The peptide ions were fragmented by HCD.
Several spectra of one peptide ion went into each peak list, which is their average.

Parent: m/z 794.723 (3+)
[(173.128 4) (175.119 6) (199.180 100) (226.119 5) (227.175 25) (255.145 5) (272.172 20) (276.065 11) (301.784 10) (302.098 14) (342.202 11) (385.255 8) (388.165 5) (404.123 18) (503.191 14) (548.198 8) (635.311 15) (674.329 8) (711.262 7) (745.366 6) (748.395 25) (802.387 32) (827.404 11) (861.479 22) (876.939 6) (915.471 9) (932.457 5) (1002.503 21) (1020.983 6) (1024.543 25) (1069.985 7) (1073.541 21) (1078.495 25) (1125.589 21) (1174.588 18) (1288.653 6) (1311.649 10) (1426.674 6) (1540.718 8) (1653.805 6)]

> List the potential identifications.
LIDC(+57.02)QVLNDHTASLGAC(+57.02)EIPR, probability 99%

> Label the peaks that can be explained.
199.180 a2, 802.387 y7, 1078.495 y19²⁺, 227.175 b2, 1073.541 y10, 1002.503 y9, 272.172 y2, 404.123 internal DC(+57.02)Q, 1174.588 y11, 503.191 internal DC(+57.02)QV, 276.065 internal DC(+57.02), 342.202 b3, 827.404 y15²⁺, 1311.649 y12, 915.471 y8, 1540.718 y14, 674.329 y5, 385.255 y3, 1069.985 y19-NH3²⁺, 745.366 y6, 876.939 y16²⁺, 175.119 y1, 1426.674 y13, 1020.983 y18²⁺, 1653.805 y15, 932.457 y17-NH3²⁺, 255.145 y2-NH3, 388.165 internal C(+57.02)QV

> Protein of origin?
Leucyl/phenylalanyl-tRNA--protein transferase (aat, P0A8P1), residues 184 to 204.

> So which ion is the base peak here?
The signal at m/z 199.180 is annotated a2: the first 2 residues (LI), charge 1+, minus CO.

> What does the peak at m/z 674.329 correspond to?
What appears at m/z 674.329 is y5, namely the last 5 residues (CEIPR), charge 1+.